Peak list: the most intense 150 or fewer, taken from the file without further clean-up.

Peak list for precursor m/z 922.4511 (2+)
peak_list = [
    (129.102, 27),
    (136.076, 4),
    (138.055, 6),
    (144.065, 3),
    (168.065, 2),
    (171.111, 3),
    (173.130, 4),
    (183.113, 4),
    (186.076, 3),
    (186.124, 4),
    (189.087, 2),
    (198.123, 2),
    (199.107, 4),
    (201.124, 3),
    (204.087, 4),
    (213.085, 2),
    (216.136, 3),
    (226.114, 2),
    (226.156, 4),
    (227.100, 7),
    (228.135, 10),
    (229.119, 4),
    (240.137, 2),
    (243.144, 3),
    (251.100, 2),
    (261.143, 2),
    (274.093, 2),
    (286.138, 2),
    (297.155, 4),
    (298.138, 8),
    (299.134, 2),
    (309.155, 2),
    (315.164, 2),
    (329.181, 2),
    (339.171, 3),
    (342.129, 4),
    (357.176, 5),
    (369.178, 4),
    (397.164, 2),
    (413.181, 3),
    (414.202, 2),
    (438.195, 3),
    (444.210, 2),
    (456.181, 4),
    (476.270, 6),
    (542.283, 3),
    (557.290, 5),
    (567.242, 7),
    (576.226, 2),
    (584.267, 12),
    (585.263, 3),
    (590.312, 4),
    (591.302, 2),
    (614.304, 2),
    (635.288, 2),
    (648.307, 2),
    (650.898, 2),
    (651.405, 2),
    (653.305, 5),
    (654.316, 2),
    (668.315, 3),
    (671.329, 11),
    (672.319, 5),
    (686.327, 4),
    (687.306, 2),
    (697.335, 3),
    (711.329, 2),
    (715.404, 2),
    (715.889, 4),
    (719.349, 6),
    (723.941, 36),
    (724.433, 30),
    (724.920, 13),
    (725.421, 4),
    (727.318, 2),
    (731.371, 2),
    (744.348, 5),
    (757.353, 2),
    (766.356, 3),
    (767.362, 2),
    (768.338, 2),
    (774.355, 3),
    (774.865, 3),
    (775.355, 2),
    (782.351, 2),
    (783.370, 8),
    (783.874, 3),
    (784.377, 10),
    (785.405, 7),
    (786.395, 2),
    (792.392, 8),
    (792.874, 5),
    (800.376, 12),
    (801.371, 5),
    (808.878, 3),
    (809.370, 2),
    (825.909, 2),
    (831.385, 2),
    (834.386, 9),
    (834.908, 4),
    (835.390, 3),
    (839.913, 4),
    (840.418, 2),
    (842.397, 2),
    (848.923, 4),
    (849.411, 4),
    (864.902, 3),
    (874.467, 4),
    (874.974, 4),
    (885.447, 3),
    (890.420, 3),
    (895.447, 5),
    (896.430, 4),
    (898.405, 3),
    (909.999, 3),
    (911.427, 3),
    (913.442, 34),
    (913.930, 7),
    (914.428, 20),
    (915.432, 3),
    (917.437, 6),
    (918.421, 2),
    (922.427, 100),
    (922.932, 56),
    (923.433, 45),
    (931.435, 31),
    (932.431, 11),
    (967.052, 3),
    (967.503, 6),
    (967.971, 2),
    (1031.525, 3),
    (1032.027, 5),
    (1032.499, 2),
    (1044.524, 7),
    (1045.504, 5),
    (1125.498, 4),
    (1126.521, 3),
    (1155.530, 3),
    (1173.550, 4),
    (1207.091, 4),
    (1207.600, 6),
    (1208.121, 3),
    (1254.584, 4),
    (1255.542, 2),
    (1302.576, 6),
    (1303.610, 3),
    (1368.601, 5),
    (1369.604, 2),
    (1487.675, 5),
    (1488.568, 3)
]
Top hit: GAVEGKEELPDENKSLE
How sure: 99%
Formula: C77H126N20O32
Explained intensity: 31%
Organism: Homo sapiens
Precursor neutral mass: 1842.888 Da
Order not shown by the fragments: G1-V3, K14-S15
Peak annotations: 228.135 -> b3 | 261.143 -> y2 | 286.138 -> int. VEG | 297.155 -> int. EGK-H2O | 315.164 -> int. EGK | 329.181 -> a4 | 339.171 -> b4-H2O | 342.129 -> int. PDE | 357.176 -> b4 | 414.202 -> b5 | 444.210 -> int. EGKE | 476.270 -> y4 | 542.283 -> b6 | 584.267 -> int. PDENK | 590.312 -> y5 | 654.316 -> b7-NH3 | 671.329 -> b7 | 719.349 -> y6 | 782.351 -> b8-H2O | 783.370 -> b15-H2O^2 | 783.874 -> b15-H2O^2 iso1 | 792.392 -> b15^2 | 800.376 -> b8 | 808.878 -> y14^2 | 834.386 -> y7 | 835.390 -> y7 iso1 | 839.913 -> b16-H2O^2 | 840.418 -> b16-H2O^2 iso1 | 848.923 -> b16^2 | 849.411 -> y15-H2O^2 | 895.447 -> b9-H2O | 896.430 -> b9-NH3 | 913.442 -> precursor-H2O^2 | 913.930 -> precursor-NH3^2 | 914.428 -> y8-NH3 | 915.432 -> y8-NH3 iso1 | 931.435 -> y8 | 932.431 -> y8 iso1 | 1044.524 -> y9 | 1155.530 -> y10-H2O | 1173.550 -> y10 | 1254.584 -> b12 | 1368.601 -> b13 | 1369.604 -> b13 iso1

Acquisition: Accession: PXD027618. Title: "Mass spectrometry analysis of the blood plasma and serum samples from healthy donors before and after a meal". Sample: Homo sapiens. Sample details: material: blood serum; clinical group: healthy; extract: endogenous peptides (below 10 kDa ultrafiltrate, C18 desalted). The analysis was done without digesting the sample with a protease. Which instrument? Q Exactive HF.